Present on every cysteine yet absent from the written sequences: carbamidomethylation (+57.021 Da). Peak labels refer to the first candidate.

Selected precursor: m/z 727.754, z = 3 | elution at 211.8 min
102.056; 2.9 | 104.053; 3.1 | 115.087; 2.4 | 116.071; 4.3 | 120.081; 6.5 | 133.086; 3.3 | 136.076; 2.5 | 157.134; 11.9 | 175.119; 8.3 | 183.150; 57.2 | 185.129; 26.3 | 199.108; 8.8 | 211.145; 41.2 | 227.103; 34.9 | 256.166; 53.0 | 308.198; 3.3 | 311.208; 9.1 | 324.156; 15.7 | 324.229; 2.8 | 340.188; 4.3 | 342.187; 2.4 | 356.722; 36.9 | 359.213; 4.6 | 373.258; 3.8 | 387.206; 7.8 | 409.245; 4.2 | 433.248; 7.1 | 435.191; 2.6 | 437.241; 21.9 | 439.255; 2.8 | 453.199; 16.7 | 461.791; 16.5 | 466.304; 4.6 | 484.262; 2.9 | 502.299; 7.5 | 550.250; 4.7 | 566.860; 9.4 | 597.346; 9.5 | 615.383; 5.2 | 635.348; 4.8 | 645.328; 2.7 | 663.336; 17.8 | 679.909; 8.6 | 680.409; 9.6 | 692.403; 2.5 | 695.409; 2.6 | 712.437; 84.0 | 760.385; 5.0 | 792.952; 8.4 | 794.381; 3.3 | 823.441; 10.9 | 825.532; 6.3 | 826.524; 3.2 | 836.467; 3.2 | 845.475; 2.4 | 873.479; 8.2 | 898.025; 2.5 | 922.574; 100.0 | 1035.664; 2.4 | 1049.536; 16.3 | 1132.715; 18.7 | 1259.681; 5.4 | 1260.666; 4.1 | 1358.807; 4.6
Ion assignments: y1 +R 175.119, y3 +VV 373.258, y4 +E 502.299, y5 +L 615.383, y5 2+ 308.198, y6 +P 712.437, y6 2+ 356.722, y8 +PL 922.574, y8 2+ 461.791, y9 +L 1035.664, y10 +P 1132.715, y10 2+ 566.860, y12 +PE 1358.807, y12 2+ 679.909, y14 2+ +PE 792.952, y16 2+ +PL 898.025, b2 +AL 185.129, b3 +A 256.166, b4 +M 387.206, b5 +P 484.262, b6 +L 597.346, b8 +PE 823.441, b10 +PE 1049.536, b12 +PL 1259.681, y6-NH3 695.409, a2 157.134, a4 359.213, int(PL-CO) 183.150, int(PE-CO) 199.108, int(PL) 211.145, int(PE) 227.103, int(PEP) 324.156, int(LPL) 324.229, int(LPE) 340.188, int(MPL) 342.187, int(PLPE) 437.241, int(PLEV) 439.255, int(PEPE) 453.199, int(PEPEP) 550.250, int(PLPEPE) 663.336, Imm-E 102.056, Imm-M 104.053, y12 2+ 13C 680.409
Suggested sequence: ALAMPLPEPEPLPLPLEVVR
Certainty: 0.99
Matched intensity: 89%; Residues whose order the peaks leave open: A1-L2, P7-E8, P9-E10, P13-L14

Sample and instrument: The sample was sourced from Homo sapiens. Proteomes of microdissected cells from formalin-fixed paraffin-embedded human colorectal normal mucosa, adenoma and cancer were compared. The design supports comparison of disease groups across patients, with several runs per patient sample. Ions fragmented via HCD.